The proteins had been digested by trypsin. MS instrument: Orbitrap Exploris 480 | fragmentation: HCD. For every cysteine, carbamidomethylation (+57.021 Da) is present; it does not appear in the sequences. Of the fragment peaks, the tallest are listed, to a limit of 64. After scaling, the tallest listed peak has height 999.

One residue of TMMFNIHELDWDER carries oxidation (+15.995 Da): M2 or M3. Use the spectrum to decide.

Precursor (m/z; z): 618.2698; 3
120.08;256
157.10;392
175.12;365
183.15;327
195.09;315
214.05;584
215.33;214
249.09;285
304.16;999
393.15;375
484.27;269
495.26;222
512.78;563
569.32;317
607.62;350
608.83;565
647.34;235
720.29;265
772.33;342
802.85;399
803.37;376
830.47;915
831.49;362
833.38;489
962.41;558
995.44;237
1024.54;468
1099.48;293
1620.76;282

b2 at 249.09 and y12++ at 802.85 will fit M2 but will not fit M3. Modified at M2: TM[+15.9949]MFNIHELDWDER.

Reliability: 0.99
Fragment assignments:
120.08 → immonium F
175.12 → y1
249.09 → b2
304.16 → y2
393.15 → int. MFN
720.29 → y5
802.85 → y12++
833.38 → y6
962.41 → y7
1099.48 → y8